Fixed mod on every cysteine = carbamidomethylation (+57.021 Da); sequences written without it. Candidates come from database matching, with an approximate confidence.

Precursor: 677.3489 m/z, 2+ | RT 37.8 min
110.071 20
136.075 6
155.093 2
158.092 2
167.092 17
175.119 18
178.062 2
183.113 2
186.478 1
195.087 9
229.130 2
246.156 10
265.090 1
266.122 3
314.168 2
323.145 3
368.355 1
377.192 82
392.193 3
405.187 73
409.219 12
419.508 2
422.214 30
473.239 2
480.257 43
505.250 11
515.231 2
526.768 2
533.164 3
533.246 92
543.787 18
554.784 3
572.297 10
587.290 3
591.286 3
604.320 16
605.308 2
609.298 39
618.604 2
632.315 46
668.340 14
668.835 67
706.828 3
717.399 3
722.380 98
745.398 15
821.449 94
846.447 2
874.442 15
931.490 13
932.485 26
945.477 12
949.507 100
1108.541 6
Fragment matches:
- y1 +R, 175.119
- y2 +A, 246.156
- y3 +Y, 409.219
- y4 +A, 480.257
- y5 +E, 609.298
- y6 +L, 722.380
- y7 +V, 821.449
- y8 +Q, 949.507
- y9^2 +H, 543.787
- y10^2 +G, 572.297
- b4, 405.187
- b5 +Q, 533.246
- b6 +V, 632.315
- b7 +L, 745.398
- b8 +E, 874.442
- b9 +A, 945.477
- b9^2, 473.239
- b10 +Y, 1108.541
- y1-NH3, 158.092
- y2-NH3, 229.130
- y3-NH3, 392.193
- y5-H2O, 591.286
- y8-H2O, 931.490
- y8-NH3, 932.485
- b5-H2O, 515.231
- a2, 183.113
- a4, 377.192
- a5, 505.250
- a6, 604.320
- a7, 717.399
- a8, 846.447
- precursor-H2O^2, 668.340
- precursor-NH3^2, 668.835
- internal GH-CO, 167.092
- internal GH, 195.087
- internal HQ, 266.122
- internal LEA, 314.168
- internal GHQ, 323.145
- internal VGHQ, 422.214
- immonium H, 110.071
- immonium Y, 136.075
Ranked matches:
  [Gln->pyro-Glu]-QVGHQVLEAYAR [0.99]
Formula: C60H92N18O18
Precursor error: -0.3 ppm
Intensity explained: 97%
Protein: Ubiquitin carboxyl-terminal hydrolase 38 (USP38, Q8NB14)
Residues: 59-70
Organism: Homo sapiens
Precursor neutral mass: 1352.683 Da
Order not fixed by the main ion series: Q1-V2

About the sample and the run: Taxon: Homo sapiens. The enzyme used for digestion was trypsin. Ion dissociation was performed by HCD.